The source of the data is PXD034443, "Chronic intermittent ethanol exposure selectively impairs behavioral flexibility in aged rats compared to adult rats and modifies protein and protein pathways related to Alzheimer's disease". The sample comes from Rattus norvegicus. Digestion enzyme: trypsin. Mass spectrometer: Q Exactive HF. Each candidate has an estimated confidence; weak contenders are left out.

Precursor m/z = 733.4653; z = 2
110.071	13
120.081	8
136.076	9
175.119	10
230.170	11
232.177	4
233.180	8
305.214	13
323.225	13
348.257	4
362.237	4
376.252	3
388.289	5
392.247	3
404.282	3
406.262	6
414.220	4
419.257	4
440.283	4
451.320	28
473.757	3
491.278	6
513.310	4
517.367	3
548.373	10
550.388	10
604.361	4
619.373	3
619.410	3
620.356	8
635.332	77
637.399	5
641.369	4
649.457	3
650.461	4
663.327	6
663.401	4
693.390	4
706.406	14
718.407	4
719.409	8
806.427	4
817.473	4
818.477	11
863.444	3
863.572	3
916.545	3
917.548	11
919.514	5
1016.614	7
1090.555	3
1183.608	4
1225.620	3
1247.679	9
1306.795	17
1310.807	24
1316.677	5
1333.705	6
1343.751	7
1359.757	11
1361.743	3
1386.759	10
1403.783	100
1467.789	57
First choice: [TMTpro]-GEINVVVK[TMTpro], 0.90
PTMs: a TMTpro tag on the N-terminus and a TMTpro tag on K8 | Formula: C54[13C]14H118N12[15N]4O18 | Monoisotopic mass: 1464.9161 Da | Error: -0.0 ppm | Bonds covered: 7 of 7 | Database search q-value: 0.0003 | Source protein: C2 calcium-dependent domain containing 5 (C2cd5, A0ABK0LND7) | Residues: 120-127 | Organism: Rattus norvegicus
What each peak is: 305.214 [intact tag], 362.237 [b1], 451.320 [y1], 491.278 [b2], 550.388 [y2], 604.361 [b3], 649.457 [y3], 718.407 [b4], 817.473 [b5], 916.545 [b6]